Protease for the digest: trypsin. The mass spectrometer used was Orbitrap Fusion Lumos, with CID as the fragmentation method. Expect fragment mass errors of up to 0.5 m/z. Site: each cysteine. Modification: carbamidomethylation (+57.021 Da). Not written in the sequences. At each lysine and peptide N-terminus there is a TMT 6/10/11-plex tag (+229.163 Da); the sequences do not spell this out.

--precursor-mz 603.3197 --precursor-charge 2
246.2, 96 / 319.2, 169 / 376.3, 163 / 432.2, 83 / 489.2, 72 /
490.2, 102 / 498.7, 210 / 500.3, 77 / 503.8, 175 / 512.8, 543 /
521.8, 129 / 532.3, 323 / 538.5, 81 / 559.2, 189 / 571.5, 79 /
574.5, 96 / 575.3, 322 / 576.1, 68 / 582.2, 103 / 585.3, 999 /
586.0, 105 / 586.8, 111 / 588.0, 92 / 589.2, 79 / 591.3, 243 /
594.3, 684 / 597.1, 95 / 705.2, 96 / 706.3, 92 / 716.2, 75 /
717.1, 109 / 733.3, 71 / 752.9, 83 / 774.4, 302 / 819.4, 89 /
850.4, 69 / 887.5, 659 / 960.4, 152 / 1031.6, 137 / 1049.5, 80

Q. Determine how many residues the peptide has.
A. It contains 9 residues.

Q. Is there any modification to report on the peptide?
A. Yes, this peptide carries oxidation on M6.

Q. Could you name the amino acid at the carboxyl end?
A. Arginine, symbol R.

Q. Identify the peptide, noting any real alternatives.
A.
  AMGINM(ox)PAR (confidence 0.95)

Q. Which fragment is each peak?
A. y2 246.2, y4 490.2, y7 774.4, b2 432.2, b3 489.2, b5 716.2, b7 960.4, b8 1031.6, precursor-H2O^2 594.3

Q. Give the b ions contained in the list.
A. b2, b3, b5, b7 and b8.

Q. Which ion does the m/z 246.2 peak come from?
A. That's y2 at m/z 246.2, in other words the last 2 residues (AR), charge 1+.

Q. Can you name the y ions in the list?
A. y2, y4 and y7.

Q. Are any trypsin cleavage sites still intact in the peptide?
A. No missed sites.